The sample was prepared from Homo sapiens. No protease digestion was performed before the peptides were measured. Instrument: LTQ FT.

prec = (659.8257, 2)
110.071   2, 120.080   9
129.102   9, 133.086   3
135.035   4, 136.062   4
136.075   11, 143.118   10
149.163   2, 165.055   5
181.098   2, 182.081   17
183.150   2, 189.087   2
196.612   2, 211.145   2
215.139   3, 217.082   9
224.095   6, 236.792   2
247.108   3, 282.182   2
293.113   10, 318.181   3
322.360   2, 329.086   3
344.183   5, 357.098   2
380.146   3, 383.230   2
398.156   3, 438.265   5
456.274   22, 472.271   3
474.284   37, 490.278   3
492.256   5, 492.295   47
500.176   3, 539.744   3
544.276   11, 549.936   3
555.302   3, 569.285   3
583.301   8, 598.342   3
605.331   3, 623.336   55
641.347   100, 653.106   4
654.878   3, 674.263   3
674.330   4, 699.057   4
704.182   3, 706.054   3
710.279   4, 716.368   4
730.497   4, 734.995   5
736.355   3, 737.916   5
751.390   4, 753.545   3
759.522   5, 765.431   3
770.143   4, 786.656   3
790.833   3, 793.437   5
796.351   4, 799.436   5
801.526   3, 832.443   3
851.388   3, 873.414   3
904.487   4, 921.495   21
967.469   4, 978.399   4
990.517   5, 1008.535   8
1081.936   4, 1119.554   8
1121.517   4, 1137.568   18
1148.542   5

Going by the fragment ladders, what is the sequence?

Given a precursor m/z of 659.8257 and a charge of 2+, the neutral mass equals 1317.637 Da.

Here is the y series, read from the C-terminus and starting from water plus a proton (19.018):
y1 182.081: +163.063 = Y
y3 398.156: +216.075 = a gap (could be C + L/I, or D + T, or E + S, in either order)
y 736.355: +338.199 = an unread stretch
y 873.414: +137.059 = H
y 1148.542: +275.128 = a gap (could be F + Q, or K + M(+15.99), in either order)
The last y ion falls 170.10 short of MH+, which corresponds to a gap (could be A + V, or G + L/I, in either order)

The b ions, taken from the N-terminus, build up from a proton (1.007):
b 318.181: +317.174 = an unread stretch
b 583.301: +265.120 = a gap (could be H + Q, in either order)
b 793.437: +210.136 = a gap (could be L/I + P, in either order)
b 921.495: +128.058 = Q
b 1008.535: +87.040 = S
b 1137.568: +129.033 = E
From the last b ion to the whole peptide (MH+ - H2O): 163.07 = Y

Given the precursor mass, the b ion at 318.181 and the y ion at 1148.542 break bonds that are 147.07 apart: F
Given the precursor mass, the b ion at 318.181 and the y ion at 873.414 break bonds that are 128.06 apart: Q

Together the steps give [170.10]FQH[210.136]QSEY, with each open stretch written as its mass.

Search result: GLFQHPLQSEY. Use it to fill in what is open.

170.10 = GL (calculated 170.106)
210.136 = PL (calculated 210.137)
Peptide mass: 1317.635 Da (calculated).

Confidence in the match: confident, 99%
Annotated peaks:
182.081	y1
398.156	y3
736.355	y6
873.414	y7
1148.542	y9
318.181	b3
583.301	b5
793.437	b7
921.495	b8
1008.535	b9
1137.568	b10
569.285	b10²⁺
293.113	y2-H2O
380.146	y3-H2O
990.517	b9-H2O
1119.554	b10-H2O
143.118	a2
555.302	a5
110.071	H immonium
120.080	F immonium
136.075	Y immonium